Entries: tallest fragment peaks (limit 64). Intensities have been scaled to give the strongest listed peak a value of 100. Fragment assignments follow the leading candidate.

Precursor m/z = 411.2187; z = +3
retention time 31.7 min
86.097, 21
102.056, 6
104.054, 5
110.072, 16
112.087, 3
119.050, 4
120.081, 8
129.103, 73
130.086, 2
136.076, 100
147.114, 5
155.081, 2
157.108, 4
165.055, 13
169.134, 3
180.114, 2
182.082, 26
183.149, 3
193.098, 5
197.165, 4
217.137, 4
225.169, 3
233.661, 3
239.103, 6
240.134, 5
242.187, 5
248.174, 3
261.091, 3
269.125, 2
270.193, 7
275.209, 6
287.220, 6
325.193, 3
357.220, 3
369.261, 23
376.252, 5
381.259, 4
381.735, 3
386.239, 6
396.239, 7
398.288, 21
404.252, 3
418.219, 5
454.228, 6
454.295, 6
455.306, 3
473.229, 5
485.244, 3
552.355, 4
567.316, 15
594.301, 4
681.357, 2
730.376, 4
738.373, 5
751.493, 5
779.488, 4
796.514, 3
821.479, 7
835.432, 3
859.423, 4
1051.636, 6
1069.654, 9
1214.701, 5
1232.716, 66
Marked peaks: 86.097 [L/I immonium], 102.056 [E immonium], 104.054 [M immonium], 129.103 [y1-H2O+], 130.086 [y1-NH3+], 136.076 [Y immonium], 147.114 [y1+], 242.187 [b2+], 275.209 [y2+], 386.239 [y3-H2O+], 404.252 [y3+], 485.244 [b4-NH3+], 567.316 [y4+], 730.376 [y5+], 859.423 [y6+]
First choice: KIMEYYEKK
Match confidence: 99%
Modified residues: none
Molecular formula: C57H90N12O16S
Matched intensity: 42%
Order taken from the database: K1-I2

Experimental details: The sample was sourced from Homo sapiens. Conditions of this sample: extract: MHC class I immunoprecipitated peptides. No protease digestion was performed before the peptides were measured. Instrument | orbitrap.